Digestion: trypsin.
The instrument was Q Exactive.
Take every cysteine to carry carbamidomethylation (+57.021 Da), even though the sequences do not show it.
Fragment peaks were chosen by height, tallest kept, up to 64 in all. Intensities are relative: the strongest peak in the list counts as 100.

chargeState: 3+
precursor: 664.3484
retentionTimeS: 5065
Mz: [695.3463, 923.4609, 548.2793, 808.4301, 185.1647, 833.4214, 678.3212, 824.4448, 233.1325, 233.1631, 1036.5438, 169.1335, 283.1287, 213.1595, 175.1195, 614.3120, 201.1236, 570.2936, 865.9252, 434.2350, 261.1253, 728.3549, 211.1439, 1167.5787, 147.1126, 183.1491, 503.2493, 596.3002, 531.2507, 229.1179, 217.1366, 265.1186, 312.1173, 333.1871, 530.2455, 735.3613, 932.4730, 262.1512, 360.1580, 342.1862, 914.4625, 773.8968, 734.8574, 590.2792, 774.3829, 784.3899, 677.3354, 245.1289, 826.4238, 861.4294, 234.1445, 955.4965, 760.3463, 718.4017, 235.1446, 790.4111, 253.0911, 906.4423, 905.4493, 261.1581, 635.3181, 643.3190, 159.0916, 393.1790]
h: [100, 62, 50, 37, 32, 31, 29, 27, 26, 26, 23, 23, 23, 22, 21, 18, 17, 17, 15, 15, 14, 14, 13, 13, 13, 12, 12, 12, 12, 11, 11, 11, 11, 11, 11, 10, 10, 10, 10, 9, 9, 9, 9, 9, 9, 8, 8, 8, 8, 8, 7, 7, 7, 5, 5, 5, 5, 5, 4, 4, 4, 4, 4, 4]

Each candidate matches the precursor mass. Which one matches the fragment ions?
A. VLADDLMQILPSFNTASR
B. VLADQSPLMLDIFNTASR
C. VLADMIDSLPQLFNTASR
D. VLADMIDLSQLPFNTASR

B
Series b and y, matched ions: 7 for A, 14 for B, 8 for C and 7 for D.

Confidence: 99%
Marked peaks:
y1: 175.1195
y2: 262.1512
y3: 333.1871
y4: 434.2350
y5: 548.2793
y6: 695.3463
y7: 808.4301
y8: 923.4609
y9: 1036.5438
y10: 1167.5787
b2: 213.1595
b6: 614.3120
b8: 824.4448
b9: 955.4965
y2-NH3: 245.1289
y5-NH3: 531.2507
y6-H2O: 677.3354
y6-NH3: 678.3212
y7-H2O: 790.4111
y8-H2O: 905.4493
y8-NH3: 906.4423
b6-H2O: 596.3002
a2: 185.1647
int PL-CO: 183.1491
int LD-CO: 201.1236
int PL: 211.1439
int LD: 229.1179
int IF-CO: 233.1631
int IF: 261.1581
int PLM: 342.1862
int MLD: 360.1580
int PLMLD: 570.2936